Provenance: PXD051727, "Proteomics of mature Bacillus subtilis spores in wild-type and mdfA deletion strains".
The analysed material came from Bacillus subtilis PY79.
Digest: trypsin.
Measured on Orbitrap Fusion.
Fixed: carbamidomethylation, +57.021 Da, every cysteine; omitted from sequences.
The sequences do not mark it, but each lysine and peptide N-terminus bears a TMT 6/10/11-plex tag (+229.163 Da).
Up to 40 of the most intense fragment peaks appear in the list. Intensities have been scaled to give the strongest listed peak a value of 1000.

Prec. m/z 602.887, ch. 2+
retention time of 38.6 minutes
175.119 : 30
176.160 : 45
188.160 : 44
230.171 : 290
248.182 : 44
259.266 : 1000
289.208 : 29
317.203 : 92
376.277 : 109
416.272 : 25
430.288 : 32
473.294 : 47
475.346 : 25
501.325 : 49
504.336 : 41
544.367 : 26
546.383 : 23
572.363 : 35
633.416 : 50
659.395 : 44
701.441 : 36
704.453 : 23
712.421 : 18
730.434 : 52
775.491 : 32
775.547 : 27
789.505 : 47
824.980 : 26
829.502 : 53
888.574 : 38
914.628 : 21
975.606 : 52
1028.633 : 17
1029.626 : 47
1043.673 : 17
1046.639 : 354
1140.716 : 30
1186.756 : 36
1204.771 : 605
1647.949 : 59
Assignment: SVGVSAVK
Confidence in the match: 99%
Chemical formula: C48[13C]8H99N11[15N]2O15 | Monoisotopic mass: 1203.7593 Da | Explained intensity: 44% | Protein's organism: Bacillus subtilis | Stretches of unproven order: none
Annotated peaks: 230.171: tag ion, 289.208: a1, 317.203: b1, 376.277: y1, 416.272: b2, 473.294: b3, 475.346: y2, 544.367: a4, 546.383: y3, 572.363: b4, 633.416: y4, 659.395: b5, 712.421: b6-H2O, 730.434: b6, 789.505: y6, 829.502: b7, 888.574: y7, 1204.771: parent